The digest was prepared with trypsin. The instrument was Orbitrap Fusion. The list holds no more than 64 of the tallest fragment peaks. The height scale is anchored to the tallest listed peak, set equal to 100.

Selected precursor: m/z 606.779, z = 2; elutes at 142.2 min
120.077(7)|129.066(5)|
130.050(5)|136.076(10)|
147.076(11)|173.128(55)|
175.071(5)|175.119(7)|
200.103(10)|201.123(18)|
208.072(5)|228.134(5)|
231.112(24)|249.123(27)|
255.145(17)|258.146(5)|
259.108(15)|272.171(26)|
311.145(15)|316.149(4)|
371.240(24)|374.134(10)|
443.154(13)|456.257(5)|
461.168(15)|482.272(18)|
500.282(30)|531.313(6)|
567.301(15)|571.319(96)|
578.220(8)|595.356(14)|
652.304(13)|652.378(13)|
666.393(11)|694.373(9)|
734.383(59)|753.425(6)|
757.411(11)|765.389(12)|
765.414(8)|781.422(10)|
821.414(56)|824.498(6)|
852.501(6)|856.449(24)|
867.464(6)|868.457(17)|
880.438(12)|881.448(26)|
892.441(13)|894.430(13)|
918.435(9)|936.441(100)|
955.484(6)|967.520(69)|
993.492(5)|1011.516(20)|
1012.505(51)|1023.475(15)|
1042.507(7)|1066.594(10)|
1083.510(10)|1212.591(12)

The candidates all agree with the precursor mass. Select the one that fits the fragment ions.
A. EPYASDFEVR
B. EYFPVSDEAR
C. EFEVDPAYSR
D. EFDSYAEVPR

D. Matches (b and y ions) = 2 for A, 2 for B, 3 for C and 9 for D.

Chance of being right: 99%
Labelled peaks:
m/z 136.08: immonium Y
m/z 175.12: y1
m/z 249.12: a2
m/z 255.15: y2-NH3
m/z 259.11: b2-H2O
m/z 272.17: y2
m/z 371.24: y3
m/z 374.13: b3-H2O
m/z 461.17: b4-H2O
m/z 482.27: y4-H2O
m/z 500.28: y4
m/z 571.32: y5
m/z 734.38: y6
m/z 821.41: y7
m/z 918.44: y8-H2O
m/z 936.44: y8
m/z 1083.51: y9